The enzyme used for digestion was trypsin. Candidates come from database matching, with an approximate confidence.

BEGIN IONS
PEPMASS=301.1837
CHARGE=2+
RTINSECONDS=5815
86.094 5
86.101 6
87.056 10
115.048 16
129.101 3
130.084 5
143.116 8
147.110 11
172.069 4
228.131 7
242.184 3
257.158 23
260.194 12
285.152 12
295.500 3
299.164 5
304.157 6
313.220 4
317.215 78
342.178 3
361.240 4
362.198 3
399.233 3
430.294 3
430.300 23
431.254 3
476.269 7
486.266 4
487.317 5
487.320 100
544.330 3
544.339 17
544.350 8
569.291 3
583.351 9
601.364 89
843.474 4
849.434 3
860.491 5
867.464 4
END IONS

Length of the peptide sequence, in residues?
Number of residues: 7.

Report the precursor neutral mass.
Neutral mass = 2 × (m/z − 1.00728) = 600.353 Da.

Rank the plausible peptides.
GGGIGLK, 99%

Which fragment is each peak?
imm. L/I 86.094; a2 87.056; b2 115.048; y1-H2O 129.101; y1-NH3 130.084; y1 147.110; b3 172.069; internal GGI 228.131; y2-H2O 242.184; a4 257.158; y2 260.194; b4 285.152; y3 317.215; b5 342.178; y4 430.300; y5 487.320; y6 544.350; precursor 601.364